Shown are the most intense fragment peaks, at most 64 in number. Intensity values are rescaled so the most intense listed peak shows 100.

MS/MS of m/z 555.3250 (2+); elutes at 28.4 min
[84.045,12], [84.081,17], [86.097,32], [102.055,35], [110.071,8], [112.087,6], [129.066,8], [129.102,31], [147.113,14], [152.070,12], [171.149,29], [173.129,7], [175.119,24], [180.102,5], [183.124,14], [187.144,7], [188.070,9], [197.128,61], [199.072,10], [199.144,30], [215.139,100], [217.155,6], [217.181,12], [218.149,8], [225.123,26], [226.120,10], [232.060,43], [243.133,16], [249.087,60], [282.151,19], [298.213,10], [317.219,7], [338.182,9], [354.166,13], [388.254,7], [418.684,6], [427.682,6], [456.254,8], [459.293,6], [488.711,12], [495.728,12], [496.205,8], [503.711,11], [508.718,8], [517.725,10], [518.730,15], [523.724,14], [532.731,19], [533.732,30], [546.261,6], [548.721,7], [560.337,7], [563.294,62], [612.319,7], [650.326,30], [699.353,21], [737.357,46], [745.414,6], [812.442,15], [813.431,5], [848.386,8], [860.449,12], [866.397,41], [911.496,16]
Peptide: VVVLSSVHNR (99%)
PTMs: none; Error: +0.1 ppm; Share of listed intensity explained: 18%; Bonds covered: 5 of 9
Assigned peaks: Imm-L/I = 86.097, Imm-H = 110.071, Imm-R-NH3 = 112.087, a2 = 171.149, y1 = 175.119, b2 = 199.144, b3 = 298.213, y8++ = 456.254, y5 = 612.319, y6 = 699.353, y7 = 812.442, y8 = 911.496
Probably co-isolated: EIESSPQYR (2+), giving b2 = 243.133, y2 = 338.182, y4 = 563.294, y5 = 650.326, y6 = 737.357, y7 = 866.397

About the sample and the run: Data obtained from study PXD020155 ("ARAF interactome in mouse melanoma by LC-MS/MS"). Sample origin: Mus musculus. Recorded for this sample: strain: NRAS-mutated mouse melanoma cells; material: cultured melanoma cells; medium: HAM F-12 with 10% fetal bovine serum; extract: anti-ARAF immunoprecipitation, on-bead tryptic digest. Digestion enzyme: trypsin. The mass spectrometer used was Q Exactive HF-X, with HCD as the fragmentation method.